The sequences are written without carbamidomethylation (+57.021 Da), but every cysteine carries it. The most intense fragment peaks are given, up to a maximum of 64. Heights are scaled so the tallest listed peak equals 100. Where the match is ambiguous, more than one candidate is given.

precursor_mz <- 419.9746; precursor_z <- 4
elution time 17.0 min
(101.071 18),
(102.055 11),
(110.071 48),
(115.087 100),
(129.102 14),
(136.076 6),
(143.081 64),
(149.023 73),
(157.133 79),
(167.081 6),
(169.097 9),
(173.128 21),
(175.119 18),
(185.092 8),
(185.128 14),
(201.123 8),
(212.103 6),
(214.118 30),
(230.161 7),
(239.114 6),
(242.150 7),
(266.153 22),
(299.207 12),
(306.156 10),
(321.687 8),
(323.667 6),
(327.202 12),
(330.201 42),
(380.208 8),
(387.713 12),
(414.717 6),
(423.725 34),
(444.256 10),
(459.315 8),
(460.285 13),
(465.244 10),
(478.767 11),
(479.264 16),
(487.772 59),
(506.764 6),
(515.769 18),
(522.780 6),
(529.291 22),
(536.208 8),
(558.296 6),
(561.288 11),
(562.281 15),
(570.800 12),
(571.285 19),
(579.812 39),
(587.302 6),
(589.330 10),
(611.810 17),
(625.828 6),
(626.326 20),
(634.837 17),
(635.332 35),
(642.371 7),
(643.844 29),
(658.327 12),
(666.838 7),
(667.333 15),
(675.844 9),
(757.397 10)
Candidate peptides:
1. AAAIQTM(+15.99)SLDAERRK (99%)
Theoretical neutral mass: 1675.8676 Da; Precursor error: +1.0 ppm; Residues the ladder does not order: A11-E12, R13-K15
Labelled peaks:
y3	459.315
y3^2	230.161
y5^2	330.201
y6^2	387.713
y7^2	444.256
y8^2	487.772
y9^2	561.288
y10^2	611.810
y11^2	675.844
b2	143.081
b3	214.118
b4	327.202
y1-H2O	129.102
y5-NH3	642.371
y5-NH3^2	321.687
y6-NH3	757.397
y8-H2O^2	478.767
y9-CH4SO^2	529.291
y10-CH4SO^2	579.812
y11-CH4SO^2	643.844
y11-H2O^2	666.838
y11-NH3^2	667.333
a2	115.087
a4	299.207
immonium Q	101.071
immonium E	102.055

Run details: Sampled organism(s): Homo sapiens. The sample: strain: EBV-transformed B-lymphoblastoid cell line; material: cells; medium: RPMI with 10% fetal calf serum; extract: HLA-DQ bound peptides, anti-DQ affinity purification and acid elution; method: nano-LC C18, Q Exactive data-dependent acquisition, positive mode. MS2 fragmentation method: HCD.